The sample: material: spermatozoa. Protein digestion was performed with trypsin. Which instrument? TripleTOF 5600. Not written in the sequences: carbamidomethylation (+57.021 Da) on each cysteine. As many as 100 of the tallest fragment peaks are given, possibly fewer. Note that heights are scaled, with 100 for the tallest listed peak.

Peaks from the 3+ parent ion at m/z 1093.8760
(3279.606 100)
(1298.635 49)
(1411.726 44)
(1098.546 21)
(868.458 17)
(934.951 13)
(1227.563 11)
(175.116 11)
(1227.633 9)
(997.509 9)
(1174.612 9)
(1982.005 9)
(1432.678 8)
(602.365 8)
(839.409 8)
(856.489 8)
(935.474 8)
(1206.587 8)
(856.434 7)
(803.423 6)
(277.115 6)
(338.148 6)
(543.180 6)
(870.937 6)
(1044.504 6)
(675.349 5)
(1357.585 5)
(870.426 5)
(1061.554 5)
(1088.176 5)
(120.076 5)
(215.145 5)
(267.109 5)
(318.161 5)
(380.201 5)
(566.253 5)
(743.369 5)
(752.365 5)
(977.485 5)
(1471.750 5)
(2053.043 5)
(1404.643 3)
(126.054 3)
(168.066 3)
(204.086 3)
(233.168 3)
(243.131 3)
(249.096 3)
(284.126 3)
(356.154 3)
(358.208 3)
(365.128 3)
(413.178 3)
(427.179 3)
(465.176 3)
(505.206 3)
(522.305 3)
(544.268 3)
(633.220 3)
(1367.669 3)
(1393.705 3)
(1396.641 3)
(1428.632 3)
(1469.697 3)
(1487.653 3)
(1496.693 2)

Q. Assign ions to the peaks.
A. 175.116 (y1+) | 602.365 (y5+) | 868.458 (y7+) | 997.509 (y8+) | 1098.546 (y9+) | 1298.635 (y11+) | 1411.726 (y12+) | 839.409 (y14++) | 675.349 (b5+) | 1174.612 (b9+) | 1432.678 (b11+) | 870.426 (b14++) | 934.951 (b15++) | 1982.005 (b16+) | 2053.043 (b17+) | 1206.587 (b20++) | 1396.641 (b23++) | 1496.693 (b25++) | 1393.705 (y12-H2O+) | 1044.504 (b8-NH3+) | 233.168 (a2+) | 3279.606 (precursor+) | 249.096 (internal HE-H2O) | 267.109 (internal HE) | 338.148 (internal AHE)

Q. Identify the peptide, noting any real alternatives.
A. FLEERKEELEEVAHELAETEHENTVLR - 0.98

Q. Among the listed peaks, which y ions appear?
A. y1, y5, y7, y8, y9, y11, y12 and y14.

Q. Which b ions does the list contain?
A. b5, b9, b11, b14, b15, b16, b17, b20, b23 and b25.

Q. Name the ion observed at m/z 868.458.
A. Ion y7+ is the peak at m/z 868.458: the last 7 residues (HENTVLR), charge 1+.